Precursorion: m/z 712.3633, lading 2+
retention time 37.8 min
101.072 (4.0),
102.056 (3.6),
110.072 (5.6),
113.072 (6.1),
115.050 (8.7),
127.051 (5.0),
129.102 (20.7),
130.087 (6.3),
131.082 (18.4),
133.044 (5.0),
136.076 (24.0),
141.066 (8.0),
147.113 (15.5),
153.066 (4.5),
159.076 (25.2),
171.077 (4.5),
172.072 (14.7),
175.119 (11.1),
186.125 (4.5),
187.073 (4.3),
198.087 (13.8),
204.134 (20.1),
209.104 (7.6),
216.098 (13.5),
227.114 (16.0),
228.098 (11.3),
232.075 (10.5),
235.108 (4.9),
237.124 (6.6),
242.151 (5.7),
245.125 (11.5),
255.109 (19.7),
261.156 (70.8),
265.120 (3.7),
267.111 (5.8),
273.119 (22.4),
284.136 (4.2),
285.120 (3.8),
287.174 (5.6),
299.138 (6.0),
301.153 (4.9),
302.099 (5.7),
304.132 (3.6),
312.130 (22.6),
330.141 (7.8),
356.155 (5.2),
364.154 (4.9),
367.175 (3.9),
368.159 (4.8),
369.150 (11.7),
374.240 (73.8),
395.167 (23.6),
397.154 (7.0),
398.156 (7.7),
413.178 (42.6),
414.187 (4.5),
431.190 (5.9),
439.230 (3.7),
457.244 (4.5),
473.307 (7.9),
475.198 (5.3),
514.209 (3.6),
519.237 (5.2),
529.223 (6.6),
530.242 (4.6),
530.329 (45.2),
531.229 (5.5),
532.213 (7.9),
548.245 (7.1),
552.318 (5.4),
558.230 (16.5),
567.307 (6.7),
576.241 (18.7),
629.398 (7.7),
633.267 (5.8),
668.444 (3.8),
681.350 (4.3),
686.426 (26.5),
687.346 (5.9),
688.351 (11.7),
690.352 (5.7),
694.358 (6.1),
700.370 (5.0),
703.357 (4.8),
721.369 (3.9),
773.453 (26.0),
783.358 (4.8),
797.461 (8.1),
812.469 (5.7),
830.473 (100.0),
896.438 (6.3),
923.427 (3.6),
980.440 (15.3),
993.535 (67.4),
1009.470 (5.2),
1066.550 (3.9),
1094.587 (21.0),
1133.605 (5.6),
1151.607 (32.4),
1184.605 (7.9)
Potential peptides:
1) GGGTGTYGSGVGVLGGK (secure)
Mods: none
Chemical formula: C60H98N18O22
Calculated monoisotopic mass: 1422.7103 Da
Intensity explained: 69%
Cleavages seen: 15 of 16
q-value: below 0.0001
Taxon: Myxococcus xanthus
Observed mass: 1422.712 Da
What each peak is: 147.113: y1; 204.134: y2; 261.156: y3; 374.240: y4; 473.307: y5; 530.329: y6; 629.398: y7; 686.426: y8; 773.453: y9; 830.473: y10; 993.535: y11; 1094.587: y12; 1151.607: y13; 115.050: b2; 172.072: b3; 273.119: b4; 330.141: b5; 431.190: b6; 129.102: y1-H2O; 130.087: y1-NH3; 186.125: y2-H2O; 812.469: y10-H2O; 1133.605: y13-H2O; 567.307: y13-H2O^2; 255.109: b4-H2O; 312.130: b5-H2O; 413.178: b6-H2O; 576.241: b7-H2O; 633.267: b8-H2O; 245.125: a4; 703.357: parent-H2O^2; 131.082: internal GT-CO; 141.066: internal GT-H2O; 159.076: internal GT; 198.087: internal GGT-H2O; 216.098: internal GGT; 237.124: internal TY-CO; 265.120: internal TY; 301.153: internal GSGV; 136.076: Y immonium

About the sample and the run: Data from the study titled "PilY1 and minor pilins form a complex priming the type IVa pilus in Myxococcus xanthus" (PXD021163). organism=Myxococcus xanthus DK 1622. The sample: strain: DK1622 derivative. Proteins were proteolysed with trypsin. The experiment used Q Exactive as its mass spectrometer.